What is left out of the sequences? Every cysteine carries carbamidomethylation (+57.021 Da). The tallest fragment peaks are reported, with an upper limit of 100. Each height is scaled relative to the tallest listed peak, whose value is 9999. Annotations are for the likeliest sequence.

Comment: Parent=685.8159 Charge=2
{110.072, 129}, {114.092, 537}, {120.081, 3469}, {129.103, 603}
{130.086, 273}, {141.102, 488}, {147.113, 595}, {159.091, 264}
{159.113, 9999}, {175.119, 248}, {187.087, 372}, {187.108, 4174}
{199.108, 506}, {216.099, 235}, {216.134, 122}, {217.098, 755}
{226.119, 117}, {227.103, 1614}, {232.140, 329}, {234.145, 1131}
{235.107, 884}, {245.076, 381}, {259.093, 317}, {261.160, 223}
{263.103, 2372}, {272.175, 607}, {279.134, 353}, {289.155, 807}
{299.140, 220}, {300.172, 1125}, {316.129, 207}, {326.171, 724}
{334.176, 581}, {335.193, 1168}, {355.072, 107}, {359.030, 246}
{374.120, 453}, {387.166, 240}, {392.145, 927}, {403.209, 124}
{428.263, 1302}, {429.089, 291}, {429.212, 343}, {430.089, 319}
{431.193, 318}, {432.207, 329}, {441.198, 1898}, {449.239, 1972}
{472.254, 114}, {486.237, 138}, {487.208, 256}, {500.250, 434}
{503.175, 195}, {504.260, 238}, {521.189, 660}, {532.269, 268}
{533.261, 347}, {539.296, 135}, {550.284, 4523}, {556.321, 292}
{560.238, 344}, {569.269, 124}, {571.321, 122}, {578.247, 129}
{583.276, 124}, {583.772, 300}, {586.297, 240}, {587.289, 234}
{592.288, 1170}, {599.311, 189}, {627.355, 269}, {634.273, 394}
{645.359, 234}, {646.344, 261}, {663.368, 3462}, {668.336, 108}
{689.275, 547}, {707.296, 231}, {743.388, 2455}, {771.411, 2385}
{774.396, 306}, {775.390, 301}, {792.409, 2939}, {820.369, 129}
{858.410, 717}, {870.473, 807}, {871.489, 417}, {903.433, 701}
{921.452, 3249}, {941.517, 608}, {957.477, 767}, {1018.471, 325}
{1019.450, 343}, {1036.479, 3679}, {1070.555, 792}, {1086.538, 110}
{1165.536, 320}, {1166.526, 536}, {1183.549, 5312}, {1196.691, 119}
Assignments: 147.11 [y1] | 234.15 [y2] | 335.19 [y3] | 449.24 [y4] | 550.28 [y5] | 663.37 [y6] | 792.41 [y7] | 921.45 [y8] | 1036.48 [y9] | 1183.55 [y10] | 187.11 [b2] | 334.18 [b3] | 578.25 [b5] | 707.30 [b6] | 820.37 [b7] | 129.10 [y1-H2O] | 130.09 [y1-NH3] | 216.13 [y2-H2O] | 432.21 [y4-NH3] | 532.27 [y5-H2O] | 533.26 [y5-NH3] | 645.36 [y6-H2O] | 646.34 [y6-NH3] | 774.40 [y7-H2O] | 775.39 [y7-NH3] | 1018.47 [y9-H2O] | 1019.45 [y9-NH3] | 1165.54 [y10-H2O] | 1166.53 [y10-NH3] | 583.28 [y10-H2O²⁺] | 431.19 [b4-H2O] | 560.24 [b5-H2O] | 689.28 [b6-H2O] | 159.11 [a2] | 216.10 [int(TN)] | 235.11 [int(FD-CO)] | 245.08 [int(DE)] | 259.09 [int(EE)] | 263.10 [int(FD)] | 374.12 [int(DEE)] | 392.15 [int(FDE)] | 521.19 [int(FDEE)] | 120.08 [Imm-F]
Top candidate: SVFDEELTNTSK picked at isotope +1
Chance of being right: 0.90
Other contenders: none
PTMs: none
Elemental formula: C58H92N14O24
Theoretical neutral mass: 1368.6409 Da
Intensity explained: 67%
Organism: Homo sapiens
Neutral mass: 1369.617 Da (M+1 peak)
Residues the ladder does not order: S1-V2

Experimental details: Origin (species): Homo sapiens. The proteins underwent trypsin digestion. Fragmentation = HCD.